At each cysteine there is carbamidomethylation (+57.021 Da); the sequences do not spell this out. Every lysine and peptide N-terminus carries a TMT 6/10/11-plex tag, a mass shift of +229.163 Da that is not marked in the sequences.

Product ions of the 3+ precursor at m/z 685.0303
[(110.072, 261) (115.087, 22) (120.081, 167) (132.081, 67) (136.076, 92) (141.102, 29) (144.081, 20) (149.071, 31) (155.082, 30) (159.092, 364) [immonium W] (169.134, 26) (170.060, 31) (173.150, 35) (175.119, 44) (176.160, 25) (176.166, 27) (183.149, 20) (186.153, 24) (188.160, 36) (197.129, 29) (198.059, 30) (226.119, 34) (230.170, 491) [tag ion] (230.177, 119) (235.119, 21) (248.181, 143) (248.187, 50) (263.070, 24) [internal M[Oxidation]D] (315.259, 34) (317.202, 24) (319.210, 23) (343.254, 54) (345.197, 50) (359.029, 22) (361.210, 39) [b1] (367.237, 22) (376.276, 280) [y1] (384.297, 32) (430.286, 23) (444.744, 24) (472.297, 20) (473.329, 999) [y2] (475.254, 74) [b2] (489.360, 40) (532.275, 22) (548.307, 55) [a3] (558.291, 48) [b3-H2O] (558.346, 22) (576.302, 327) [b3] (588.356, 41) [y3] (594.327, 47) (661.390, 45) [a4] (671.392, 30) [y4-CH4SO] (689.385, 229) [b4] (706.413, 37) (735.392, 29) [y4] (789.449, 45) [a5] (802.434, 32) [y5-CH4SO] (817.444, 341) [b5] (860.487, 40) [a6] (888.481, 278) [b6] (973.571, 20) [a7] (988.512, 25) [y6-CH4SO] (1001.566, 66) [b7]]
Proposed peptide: MNTLQAIWMM[Oxidation]DPK, probability 95% / MNTLQAIWM[Oxidation]MDPK, probability 5%
Same sequence; the site is what is uncertain.
Precursor mass error: +3.8 ppm
Bond coverage: 11 of 12
Species: Homo sapiens
Stretches of unproven order: W8-M9

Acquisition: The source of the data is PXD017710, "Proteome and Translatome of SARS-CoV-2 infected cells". This one is from Homo sapiens. Recorded for this sample: run type: fraction series; material: cells; fraction: 8. Digestion: trypsin. Fragment spectra were generated by HCD and measured on Q Exactive HF.